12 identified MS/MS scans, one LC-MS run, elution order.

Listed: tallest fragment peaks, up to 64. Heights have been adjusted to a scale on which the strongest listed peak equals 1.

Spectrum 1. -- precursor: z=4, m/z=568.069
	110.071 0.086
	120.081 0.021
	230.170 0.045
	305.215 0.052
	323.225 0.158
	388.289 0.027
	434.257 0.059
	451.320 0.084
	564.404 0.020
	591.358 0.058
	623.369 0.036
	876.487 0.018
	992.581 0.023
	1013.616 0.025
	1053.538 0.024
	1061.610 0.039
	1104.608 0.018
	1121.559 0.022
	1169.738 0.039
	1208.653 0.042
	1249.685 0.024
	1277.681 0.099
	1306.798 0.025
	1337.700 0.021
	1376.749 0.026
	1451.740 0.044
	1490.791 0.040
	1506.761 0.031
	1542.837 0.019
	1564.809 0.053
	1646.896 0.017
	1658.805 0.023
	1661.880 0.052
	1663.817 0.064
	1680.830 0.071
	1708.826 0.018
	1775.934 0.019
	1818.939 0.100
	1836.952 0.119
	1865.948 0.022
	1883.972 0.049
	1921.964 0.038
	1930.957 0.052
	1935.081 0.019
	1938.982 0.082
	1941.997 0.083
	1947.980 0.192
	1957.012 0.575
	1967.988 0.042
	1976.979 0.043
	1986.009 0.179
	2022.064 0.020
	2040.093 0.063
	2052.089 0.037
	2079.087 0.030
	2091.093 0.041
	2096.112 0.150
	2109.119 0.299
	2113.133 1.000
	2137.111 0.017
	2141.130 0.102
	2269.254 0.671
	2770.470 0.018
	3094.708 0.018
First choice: (tmtpro)-FRPLNESEVNRGDK(tmtpro)
Assignment confidence: 0.90
Other contenders: none in contention
Mods: a TMTpro tag on the N-terminus and a TMTpro tag on K14; Monoisotopic mass: 2268.2472 Da
Assigned peaks:
mz,ion
120.081,Imm-F
305.215,tag ion
451.320,y1
591.358,b2-NH3
623.369,y3
876.487,y5-NH3
992.581,y6
1061.610,b6
1208.653,y8
1249.685,a8
1277.681,b8
1337.700,y9
1376.749,b9
1451.740,y10
1490.791,b10
1646.896,b11
1661.880,y12
1818.939,b13
2269.254,precursor

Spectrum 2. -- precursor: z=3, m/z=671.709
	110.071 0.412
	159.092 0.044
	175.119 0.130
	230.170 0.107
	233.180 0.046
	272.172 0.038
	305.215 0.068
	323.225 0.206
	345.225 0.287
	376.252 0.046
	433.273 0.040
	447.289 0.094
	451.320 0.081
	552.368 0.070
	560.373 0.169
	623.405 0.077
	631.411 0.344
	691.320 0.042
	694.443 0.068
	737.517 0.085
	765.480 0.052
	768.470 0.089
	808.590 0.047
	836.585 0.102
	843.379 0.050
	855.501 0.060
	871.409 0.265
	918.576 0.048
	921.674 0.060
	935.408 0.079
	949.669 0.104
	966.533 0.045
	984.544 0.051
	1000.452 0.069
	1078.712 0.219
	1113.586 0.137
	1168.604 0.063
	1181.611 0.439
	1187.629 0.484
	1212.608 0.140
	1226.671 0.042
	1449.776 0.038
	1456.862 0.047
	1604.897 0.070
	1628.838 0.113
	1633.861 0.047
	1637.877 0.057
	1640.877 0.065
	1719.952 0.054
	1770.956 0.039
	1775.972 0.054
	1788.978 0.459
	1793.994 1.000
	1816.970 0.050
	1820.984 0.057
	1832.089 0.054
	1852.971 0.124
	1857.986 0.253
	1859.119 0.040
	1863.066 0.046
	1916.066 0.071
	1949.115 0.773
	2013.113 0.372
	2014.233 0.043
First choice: (tmtpro)-K(tmtpro)VIEPM(ox)AC(cam)DGLR
Assignment confidence: 0.90
Other contenders: none in contention
Mods: a TMTpro tag on the N-terminus, a TMTpro tag on K1, oxidation on M6 and carbamidomethylation on C8; Monoisotopic mass: 2012.1044 Da
Assigned peaks:
mz,ion
175.119,y1
305.215,tag ion
345.225,y3
691.320,y6
737.517,b1
808.590,a2
836.585,b2
871.409,y8-CH4SO
921.674,a3
935.408,y8
949.669,b3
1000.452,y9-CH4SO
1078.712,b4
1212.608,y11-CH4SO
1604.897,b9-CH4SO
1820.984,b11-H2O
2013.113,precursor

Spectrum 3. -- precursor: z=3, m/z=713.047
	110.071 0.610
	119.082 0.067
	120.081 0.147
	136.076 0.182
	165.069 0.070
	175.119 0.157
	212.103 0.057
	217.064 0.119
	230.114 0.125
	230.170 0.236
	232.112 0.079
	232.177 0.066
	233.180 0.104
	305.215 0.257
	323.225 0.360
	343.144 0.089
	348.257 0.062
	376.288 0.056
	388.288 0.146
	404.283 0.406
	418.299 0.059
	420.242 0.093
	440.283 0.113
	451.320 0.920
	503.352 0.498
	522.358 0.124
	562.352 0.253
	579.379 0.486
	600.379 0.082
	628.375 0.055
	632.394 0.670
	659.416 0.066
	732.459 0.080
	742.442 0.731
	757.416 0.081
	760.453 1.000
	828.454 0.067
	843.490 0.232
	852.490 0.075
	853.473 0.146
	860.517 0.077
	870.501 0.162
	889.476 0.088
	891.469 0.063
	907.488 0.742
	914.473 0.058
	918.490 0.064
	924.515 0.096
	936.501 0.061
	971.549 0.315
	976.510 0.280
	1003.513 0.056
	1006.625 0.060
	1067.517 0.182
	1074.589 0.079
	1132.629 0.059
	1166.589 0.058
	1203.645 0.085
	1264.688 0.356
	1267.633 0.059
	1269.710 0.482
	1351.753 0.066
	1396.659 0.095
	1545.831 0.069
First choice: (tmtpro)-VVEQM(ox)C(cam)VTQYQK(tmtpro)
Assignment confidence: 0.99
Other contenders: none in contention
Mods: a TMTpro tag on the N-terminus, oxidation on M5, carbamidomethylation on C6 and a TMTpro tag on K12; Monoisotopic mass: 2136.1204 Da
Assigned peaks:
mz,ion
136.076,Imm-Y
212.103,int. TQ-H2O
230.114,int. TQ
305.215,tag ion
376.288,a1
404.283,b1
451.320,y1
503.352,b2
562.352,y2-NH3
579.379,y2
632.394,b3
732.459,a4
742.442,y3
760.453,b4
843.490,b5-CH4SO
852.490,y4-H2O
853.473,y4-NH3
870.501,y4
889.476,b5-H2O
907.488,b5
971.549,y5
1067.517,b6
1166.589,b7
1267.633,b8

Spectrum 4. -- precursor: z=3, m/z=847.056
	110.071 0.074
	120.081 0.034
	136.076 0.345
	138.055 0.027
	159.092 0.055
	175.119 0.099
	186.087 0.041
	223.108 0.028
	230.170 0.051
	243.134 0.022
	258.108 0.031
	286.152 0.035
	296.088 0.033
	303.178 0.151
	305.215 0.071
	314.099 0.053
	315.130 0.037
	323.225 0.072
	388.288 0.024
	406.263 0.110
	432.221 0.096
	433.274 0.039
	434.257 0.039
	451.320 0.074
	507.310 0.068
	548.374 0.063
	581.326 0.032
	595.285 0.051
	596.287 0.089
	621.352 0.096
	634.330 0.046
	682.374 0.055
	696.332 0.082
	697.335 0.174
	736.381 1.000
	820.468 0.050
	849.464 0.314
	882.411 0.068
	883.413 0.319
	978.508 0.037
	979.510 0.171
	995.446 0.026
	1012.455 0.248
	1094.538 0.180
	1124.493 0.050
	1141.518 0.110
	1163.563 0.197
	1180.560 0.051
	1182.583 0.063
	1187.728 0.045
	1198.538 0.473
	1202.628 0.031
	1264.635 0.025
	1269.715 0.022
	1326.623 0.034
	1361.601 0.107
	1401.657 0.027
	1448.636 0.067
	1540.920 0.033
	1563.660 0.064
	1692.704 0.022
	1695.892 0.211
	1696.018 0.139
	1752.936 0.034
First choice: (tmtpro)-TTNDLEDSYGQEWTYEQR
Assignment confidence: 0.99
Other contenders: none in contention
Mods: a TMTpro tag on the N-terminus; Monoisotopic mass: 2538.1471 Da
Assigned peaks:
mz,ion
136.076,Imm-Y
159.092,Imm-W
175.119,y1
186.087,int. GQ
243.134,int. LE
258.108,int. QE
286.152,y2-NH3
303.178,y2
305.215,tag ion
315.130,int. GQE
406.263,b1
432.221,y3
507.310,b2
595.285,y4
621.352,b3
696.332,y5
736.381,b4
849.464,b5
882.411,y6
978.508,b6
1180.560,b8

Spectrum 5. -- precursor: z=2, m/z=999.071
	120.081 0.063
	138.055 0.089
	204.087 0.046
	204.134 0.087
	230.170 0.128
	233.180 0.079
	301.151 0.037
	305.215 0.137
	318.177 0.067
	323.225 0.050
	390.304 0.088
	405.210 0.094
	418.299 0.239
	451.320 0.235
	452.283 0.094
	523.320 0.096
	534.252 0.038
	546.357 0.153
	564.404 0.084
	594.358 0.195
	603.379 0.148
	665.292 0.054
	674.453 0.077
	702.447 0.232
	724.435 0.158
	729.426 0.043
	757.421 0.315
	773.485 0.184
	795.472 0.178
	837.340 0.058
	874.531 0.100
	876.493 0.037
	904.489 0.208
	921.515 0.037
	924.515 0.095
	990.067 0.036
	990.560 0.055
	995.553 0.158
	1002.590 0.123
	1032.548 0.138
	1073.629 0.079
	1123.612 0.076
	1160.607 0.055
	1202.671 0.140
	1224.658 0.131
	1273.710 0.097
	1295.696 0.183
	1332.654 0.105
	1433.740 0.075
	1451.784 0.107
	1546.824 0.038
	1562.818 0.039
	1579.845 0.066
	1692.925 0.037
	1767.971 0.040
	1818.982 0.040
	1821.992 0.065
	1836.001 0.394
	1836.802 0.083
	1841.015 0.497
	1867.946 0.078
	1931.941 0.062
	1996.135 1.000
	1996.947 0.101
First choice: (tmtpro)-LQGVATQAEAC(cam)LK(tmtpro)
Assignment confidence: 0.99
Other contenders: none in contention
Mods: a TMTpro tag on the N-terminus, carbamidomethylation on C11 and a TMTpro tag on K13; Monoisotopic mass: 1996.1272 Da
Assigned peaks:
mz,ion
301.151,int. ATQ
305.215,tag ion
390.304,a1
418.299,b1
451.320,y1
546.357,b2
564.404,y2
603.379,b3
674.453,a4
702.447,b4
724.435,y3
773.485,b5
795.472,y4
874.531,b6
924.515,y5
990.067,precursor-H2O²⁺
990.560,precursor-NH3²⁺
995.553,y6
1002.590,b7
1073.629,b8
1123.612,y7
1202.671,b9
1224.658,y8
1273.710,b10
1295.696,y9
1433.740,b11
1451.784,y11
1546.824,b12
1562.818,y12-NH3
1579.845,y12

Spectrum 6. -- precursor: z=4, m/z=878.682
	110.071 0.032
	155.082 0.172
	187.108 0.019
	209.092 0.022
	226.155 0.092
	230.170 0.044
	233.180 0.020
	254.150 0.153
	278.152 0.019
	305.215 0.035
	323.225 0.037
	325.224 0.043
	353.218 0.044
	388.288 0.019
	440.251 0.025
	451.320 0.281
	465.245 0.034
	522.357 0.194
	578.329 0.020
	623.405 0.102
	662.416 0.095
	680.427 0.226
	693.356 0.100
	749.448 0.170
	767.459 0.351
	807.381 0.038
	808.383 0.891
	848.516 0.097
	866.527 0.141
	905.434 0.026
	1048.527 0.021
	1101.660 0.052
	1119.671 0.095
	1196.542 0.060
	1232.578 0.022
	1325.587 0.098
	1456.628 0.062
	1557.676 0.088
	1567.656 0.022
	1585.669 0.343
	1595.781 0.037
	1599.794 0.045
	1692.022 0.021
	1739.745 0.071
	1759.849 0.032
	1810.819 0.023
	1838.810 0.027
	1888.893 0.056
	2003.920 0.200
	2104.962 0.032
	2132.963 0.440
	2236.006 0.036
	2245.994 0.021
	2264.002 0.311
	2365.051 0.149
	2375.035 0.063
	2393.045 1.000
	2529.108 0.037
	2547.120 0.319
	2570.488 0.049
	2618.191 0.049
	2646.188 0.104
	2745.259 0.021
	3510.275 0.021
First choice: (tmtpro)-C(cam)LDDPPTEIREEEDEMEPGVVSGTAK(tmtpro)
Assignment confidence: 0.99
Other contenders: none in contention
Mods: a TMTpro tag on the N-terminus, carbamidomethylation on C1 and a TMTpro tag on K26; Monoisotopic mass: 3510.6991 Da
Assigned peaks:
mz,ion
155.082,int. PG
187.108,int. VS
254.150,int. PGV
305.215,tag ion
353.218,int. PGVV
440.251,int. PGVVS
451.320,y1
465.245,b1
522.357,y2
578.329,b2
623.405,y3
662.416,y4-H2O
680.427,y4
693.356,b3
749.448,y5-H2O
767.459,y5
808.383,b4
848.516,y6-H2O
866.527,y6
905.434,b5
1101.660,y9-H2O
1119.671,y9
1232.578,b8
1759.849,b12
1888.893,b13
2003.920,b14
2104.962,a15
2132.963,b15
2236.006,a16
2245.994,b16-H2O
2264.002,b16
2365.051,a17
2375.035,b17-H2O
2393.045,b17
2529.108,b19-H2O
2547.120,b19
2618.191,a20
2646.188,b20
2745.259,b21

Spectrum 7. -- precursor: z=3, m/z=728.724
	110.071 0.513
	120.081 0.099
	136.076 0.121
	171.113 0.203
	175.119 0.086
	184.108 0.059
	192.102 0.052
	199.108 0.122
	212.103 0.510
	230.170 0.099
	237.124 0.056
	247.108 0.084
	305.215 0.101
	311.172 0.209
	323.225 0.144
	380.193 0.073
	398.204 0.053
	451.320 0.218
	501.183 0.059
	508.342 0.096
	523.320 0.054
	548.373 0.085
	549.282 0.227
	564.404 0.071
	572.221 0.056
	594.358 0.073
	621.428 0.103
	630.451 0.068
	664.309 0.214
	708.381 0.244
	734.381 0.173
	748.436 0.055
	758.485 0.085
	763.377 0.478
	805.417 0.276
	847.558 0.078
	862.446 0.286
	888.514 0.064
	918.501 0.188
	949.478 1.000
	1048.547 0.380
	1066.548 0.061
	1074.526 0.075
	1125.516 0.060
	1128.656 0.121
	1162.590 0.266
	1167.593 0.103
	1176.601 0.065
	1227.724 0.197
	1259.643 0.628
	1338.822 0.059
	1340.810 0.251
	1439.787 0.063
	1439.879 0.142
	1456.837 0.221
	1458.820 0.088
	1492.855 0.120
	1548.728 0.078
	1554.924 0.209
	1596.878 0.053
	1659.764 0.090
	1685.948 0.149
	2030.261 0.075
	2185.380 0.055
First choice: (tmtpro)-WNEALVTNMLPEHVAR
Assignment confidence: 0.90
Other contenders: none in contention
Mods: a TMTpro tag on the N-terminus; Monoisotopic mass: 2183.1482 Da
Assigned peaks:
mz,ion
110.071,Imm-H
175.119,y1
305.215,tag ion
708.381,y6
734.381,b3
805.417,b4
918.501,b5
1066.548,y9
1167.593,y10

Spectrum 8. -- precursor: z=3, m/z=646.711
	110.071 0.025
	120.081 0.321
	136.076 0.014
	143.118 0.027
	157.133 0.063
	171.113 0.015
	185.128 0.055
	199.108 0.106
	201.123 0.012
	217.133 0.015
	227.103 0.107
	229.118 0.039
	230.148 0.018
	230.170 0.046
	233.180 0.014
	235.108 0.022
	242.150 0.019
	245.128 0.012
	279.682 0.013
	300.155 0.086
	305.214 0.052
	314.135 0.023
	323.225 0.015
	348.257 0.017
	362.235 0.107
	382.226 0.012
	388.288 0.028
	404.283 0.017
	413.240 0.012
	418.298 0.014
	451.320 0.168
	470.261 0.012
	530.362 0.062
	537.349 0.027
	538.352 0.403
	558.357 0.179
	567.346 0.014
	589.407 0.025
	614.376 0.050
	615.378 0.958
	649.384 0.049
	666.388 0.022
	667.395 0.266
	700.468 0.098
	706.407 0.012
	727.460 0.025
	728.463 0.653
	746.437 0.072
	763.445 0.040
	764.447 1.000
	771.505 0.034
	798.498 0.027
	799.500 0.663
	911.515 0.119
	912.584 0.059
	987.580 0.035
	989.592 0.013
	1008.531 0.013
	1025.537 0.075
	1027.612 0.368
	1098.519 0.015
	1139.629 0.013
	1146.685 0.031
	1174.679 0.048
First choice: (tmtpro)-GPVGLAIDFPESK(tmtpro)
Assignment confidence: 0.99
Other contenders: none in contention
Mods: a TMTpro tag on the N-terminus and a TMTpro tag on K13; Monoisotopic mass: 1937.1119 Da
Assigned peaks:
mz,ion
120.081,Imm-F
143.118,int. GL-CO
157.133,int. LA-CO
171.113,int. GL
185.128,int. LA
199.108,int. PE-CO
201.123,int. ID-CO
217.133,int. FP-CO
227.103,int. PE
229.118,int. ID
242.150,int. GLA
245.128,int. FP
300.155,int. AID
305.214,tag ion
314.135,int. PES
362.235,b1
413.240,int. LAID
451.320,y1
530.362,a3
538.352,y2
558.357,b3
615.378,b4
649.384,y3-H2O
667.395,y3
700.468,a5
728.463,b5
746.437,y4-H2O
764.447,y4
771.505,a6
799.500,b6
911.515,y5
912.584,b7
1008.531,y6-H2O
1027.612,b8
1139.629,y7
1146.685,a9
1174.679,b9

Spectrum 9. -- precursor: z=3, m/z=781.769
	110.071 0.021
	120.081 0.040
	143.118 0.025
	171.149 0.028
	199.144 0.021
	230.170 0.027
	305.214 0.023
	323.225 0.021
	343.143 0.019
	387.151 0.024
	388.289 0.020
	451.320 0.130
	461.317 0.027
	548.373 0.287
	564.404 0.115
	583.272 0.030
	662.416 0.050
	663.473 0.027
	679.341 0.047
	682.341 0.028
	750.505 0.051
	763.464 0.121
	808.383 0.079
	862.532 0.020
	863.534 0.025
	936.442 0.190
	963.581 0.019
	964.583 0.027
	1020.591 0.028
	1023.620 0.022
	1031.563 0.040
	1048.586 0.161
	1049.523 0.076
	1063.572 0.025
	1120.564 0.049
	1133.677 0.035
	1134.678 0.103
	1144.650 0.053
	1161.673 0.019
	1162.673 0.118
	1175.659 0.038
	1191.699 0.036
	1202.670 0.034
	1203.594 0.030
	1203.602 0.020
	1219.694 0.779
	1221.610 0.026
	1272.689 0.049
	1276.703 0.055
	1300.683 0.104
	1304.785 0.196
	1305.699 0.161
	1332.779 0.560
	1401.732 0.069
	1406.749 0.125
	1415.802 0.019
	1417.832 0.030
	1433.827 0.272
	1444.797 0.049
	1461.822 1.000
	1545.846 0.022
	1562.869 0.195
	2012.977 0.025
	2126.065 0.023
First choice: (tmtpro)-MNEEQIATVC(cam)LSVLK(tmtpro)
Assignment confidence: 0.90
Other contenders: none in contention
Mods: a TMTpro tag on the N-terminus, carbamidomethylation on C10 and a TMTpro tag on K15; Monoisotopic mass: 2342.2835 Da
Assigned peaks:
mz,ion
305.214,tag ion
451.320,y1
564.404,y2
663.473,y3
679.341,b3
750.505,y4
808.383,b4
936.442,b5
1023.620,y6
1049.523,b6
1120.564,b7
1203.602,b8-H2O
1221.610,b8

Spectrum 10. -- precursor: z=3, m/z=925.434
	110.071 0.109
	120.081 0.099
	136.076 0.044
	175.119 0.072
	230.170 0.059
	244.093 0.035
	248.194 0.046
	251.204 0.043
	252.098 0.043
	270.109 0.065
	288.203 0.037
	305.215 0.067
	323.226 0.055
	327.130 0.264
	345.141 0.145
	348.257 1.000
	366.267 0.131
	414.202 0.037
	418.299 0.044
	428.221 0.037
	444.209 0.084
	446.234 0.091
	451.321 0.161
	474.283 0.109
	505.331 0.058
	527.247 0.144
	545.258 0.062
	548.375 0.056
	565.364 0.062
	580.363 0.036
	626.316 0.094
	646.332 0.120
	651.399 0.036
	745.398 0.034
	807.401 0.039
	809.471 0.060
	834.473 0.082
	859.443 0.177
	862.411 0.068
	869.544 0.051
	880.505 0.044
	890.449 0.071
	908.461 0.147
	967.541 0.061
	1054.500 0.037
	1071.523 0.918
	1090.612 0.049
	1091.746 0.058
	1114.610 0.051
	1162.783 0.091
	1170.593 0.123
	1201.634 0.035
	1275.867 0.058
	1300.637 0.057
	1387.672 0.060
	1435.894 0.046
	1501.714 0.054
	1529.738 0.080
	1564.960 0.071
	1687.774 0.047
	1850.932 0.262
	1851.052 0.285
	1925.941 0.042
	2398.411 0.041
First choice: (ac)-ASSGVTVSAAGSAGENSEVPDNVGDWLR
Assignment confidence: 0.90
Other contenders: none in contention
Mods: acetylation on the N-terminus; Monoisotopic mass: 2773.2791 Da
Assigned peaks:
mz,ion
175.119,y1
270.109,b3-H2O
288.203,y2
327.130,b4-H2O
345.141,b4
444.209,b5
474.283,y3
527.247,b6-H2O
545.258,b6
626.316,b7-H2O
646.332,y5
745.398,y6
859.443,y7
1054.500,y9-NH3
1071.523,y9
1170.593,y10

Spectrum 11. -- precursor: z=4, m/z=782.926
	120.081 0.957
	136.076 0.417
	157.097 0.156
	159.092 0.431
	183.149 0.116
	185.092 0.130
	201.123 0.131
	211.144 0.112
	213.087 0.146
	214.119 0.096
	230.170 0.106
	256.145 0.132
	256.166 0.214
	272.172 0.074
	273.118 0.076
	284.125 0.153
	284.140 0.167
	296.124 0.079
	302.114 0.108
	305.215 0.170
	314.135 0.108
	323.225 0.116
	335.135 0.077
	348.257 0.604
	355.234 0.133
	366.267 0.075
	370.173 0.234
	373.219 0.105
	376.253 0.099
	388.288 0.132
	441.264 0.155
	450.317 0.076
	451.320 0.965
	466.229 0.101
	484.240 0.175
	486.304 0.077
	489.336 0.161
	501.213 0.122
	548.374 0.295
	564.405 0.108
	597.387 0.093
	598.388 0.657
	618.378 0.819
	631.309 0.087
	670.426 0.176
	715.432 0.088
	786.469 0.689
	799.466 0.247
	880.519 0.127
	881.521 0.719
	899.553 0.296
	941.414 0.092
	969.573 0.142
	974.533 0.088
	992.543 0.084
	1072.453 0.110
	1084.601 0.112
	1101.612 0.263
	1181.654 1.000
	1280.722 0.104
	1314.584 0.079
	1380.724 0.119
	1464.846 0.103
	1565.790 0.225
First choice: (tmtpro)-ALEPALSDISVDWFVPDAVEALLTPR
Assignment confidence: 0.99
Other contenders: none in contention
Mods: a TMTpro tag on the N-terminus; Monoisotopic mass: 3127.6766 Da
Assigned peaks:
mz,ion
120.081,Imm-F
159.092,Imm-W
185.092,int. PD-CO
201.123,int. LS
213.087,int. PD
272.172,y2
284.125,int. PDA
302.114,int. DW
305.215,tag ion
348.257,a1
373.219,y3
376.253,b1
484.240,int. PALSD
486.304,y4
489.336,b2
618.378,b3
670.426,y6
715.432,b4
786.469,b5
799.466,y7
880.519,y8-H2O
899.553,b6
969.573,y9
1084.601,y10
1101.612,b8
1181.654,y11
1280.722,y12

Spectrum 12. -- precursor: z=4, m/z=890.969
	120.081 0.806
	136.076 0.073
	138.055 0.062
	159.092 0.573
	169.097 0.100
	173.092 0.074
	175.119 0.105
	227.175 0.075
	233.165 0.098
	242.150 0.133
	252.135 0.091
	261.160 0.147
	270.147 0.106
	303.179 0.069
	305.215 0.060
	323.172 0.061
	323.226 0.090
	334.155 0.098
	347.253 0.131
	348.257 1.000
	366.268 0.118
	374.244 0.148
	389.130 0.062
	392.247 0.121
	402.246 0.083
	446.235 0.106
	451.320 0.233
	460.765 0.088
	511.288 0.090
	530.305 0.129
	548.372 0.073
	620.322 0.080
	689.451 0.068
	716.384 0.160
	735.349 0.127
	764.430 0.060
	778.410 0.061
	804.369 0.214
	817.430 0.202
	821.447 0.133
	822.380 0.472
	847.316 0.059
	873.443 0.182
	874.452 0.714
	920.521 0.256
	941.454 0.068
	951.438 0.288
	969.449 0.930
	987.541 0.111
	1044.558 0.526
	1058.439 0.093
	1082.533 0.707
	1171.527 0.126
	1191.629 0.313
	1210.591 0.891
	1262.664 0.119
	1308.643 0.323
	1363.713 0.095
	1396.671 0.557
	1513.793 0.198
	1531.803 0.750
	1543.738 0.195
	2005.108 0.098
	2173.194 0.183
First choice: (tmtpro)-AEDDSFLQWFLLFIPATAFGLGTWQVQR
Assignment confidence: 0.99
Other contenders: none in contention
Mods: a TMTpro tag on the N-terminus; Monoisotopic mass: 3559.8465 Da
Assigned peaks:
mz,ion
120.081,Imm-F
159.092,Imm-W
169.097,int. PA
173.092,int. AT
175.119,y1
227.175,int. LL
233.165,int. FL-CO
242.150,int. LQ
252.135,int. PAT-H2O
261.160,int. FL
270.147,int. PAT
303.179,y2
305.215,tag ion
334.155,int. WF
348.257,a1
374.244,int. FLL
402.246,y3
530.305,y4
620.322,b3
716.384,y5
735.349,b4
804.369,b5-H2O
817.430,y6
822.380,b5
874.452,y7
941.454,a6
951.438,b6-H2O
969.449,b6
987.541,y8
1044.558,y9
1082.533,b7
1191.629,y10
1210.591,b8
1262.664,y11
1363.713,y12
1396.671,b9
1513.793,y14-H2O
1531.803,y14
1543.738,b10

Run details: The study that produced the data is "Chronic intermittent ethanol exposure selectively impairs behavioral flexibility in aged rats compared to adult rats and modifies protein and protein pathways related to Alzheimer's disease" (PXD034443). Organism of origin: Rattus norvegicus. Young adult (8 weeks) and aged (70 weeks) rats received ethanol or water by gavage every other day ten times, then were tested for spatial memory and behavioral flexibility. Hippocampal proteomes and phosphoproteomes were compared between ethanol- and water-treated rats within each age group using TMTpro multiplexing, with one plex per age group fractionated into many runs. Experimental condition: material: hippocampus; time: young adult (8 weeks old at start); tmt mix: ethanol gavage and water gavage rats; fraction: 6. The sample was digested using trypsin. Acquired on Q Exactive HF.